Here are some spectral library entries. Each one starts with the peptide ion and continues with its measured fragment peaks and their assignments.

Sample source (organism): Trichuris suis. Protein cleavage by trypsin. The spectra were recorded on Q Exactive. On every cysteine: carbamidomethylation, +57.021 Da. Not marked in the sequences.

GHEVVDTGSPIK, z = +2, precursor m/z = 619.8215
86.097	15	Imm-L/I
110.072	70	Imm-H
122.072	7	?
126.055	5	?
129.102	49	y1-H2O
130.087	24	y1-NH3
133.043	6	?
136.076	7	?
147.113	37	y1
150.067	6	?
166.061	7	?
167.093	25	a2
175.119	13	?
178.061	28	?
183.149	10	int. PI-CO
195.088	100	b2
211.144	8	int. PI
212.103	6	?
246.182	5	?
251.149	5	?
267.111	5	int. HE
288.203	5	?
306.119	12	b3-H2O
324.130	58	b3
357.250	35	y3
395.205	5	a4
423.199	17	b4
444.284	6	y4
501.302	6	y5
522.268	5	b5
591.319	8	?
602.362	21	?
602.804	7	?
717.379	14	y7
816.447	20	y8
864.383	6	b9-H2O
882.390	6	b9
915.514	25	y9
1026.547	7	y10-H2O
1044.559	32	y10
Posterior probability: 0.99